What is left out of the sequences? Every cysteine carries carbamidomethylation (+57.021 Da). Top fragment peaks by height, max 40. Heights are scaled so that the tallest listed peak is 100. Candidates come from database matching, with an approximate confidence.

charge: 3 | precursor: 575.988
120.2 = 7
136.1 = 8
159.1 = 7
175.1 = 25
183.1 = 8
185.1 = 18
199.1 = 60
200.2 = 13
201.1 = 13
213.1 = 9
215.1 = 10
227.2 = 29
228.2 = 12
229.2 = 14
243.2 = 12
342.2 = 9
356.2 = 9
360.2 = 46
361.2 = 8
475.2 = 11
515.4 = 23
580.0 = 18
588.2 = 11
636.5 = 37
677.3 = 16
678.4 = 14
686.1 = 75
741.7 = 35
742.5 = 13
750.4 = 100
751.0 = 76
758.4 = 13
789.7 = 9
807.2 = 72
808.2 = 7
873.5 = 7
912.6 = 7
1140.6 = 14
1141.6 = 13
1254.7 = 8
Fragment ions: 175.1 [y1], 199.1 [a2], 227.2 [b2], 229.2 [y2-NH3 or y4-H2O^2], 342.2 [y3-H2O], 356.2 [b3], 360.2 [y3], 361.2 [y3 13C], 475.2 [y4], 515.4 [y9^2], 580.0 [y10^2], 588.2 [y5], 636.5 [y11^2], 686.1 [y12^2], 750.4 [y13^2], 758.4 [y7], 807.2 [y14^2], 873.5 [y8], 1254.7 [y11-NH3]
Possible identities:
  ILEVIERDGLLDNAR: secure, 99%
Monoisotopic mass: 1724.9421 Da; Explained intensity: 64%; Protein's organism: Mycolicibacterium smegmatis; Order not shown by the fragments: G9-L10, N13-A14

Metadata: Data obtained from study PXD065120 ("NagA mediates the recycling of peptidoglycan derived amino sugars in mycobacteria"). Species: Mycolicibacterium smegmatis. Digestion was done with trypsin. Mass spectrometer used: Orbitrap Fusion. Expect fragment mass errors of up to 0.5 m/z.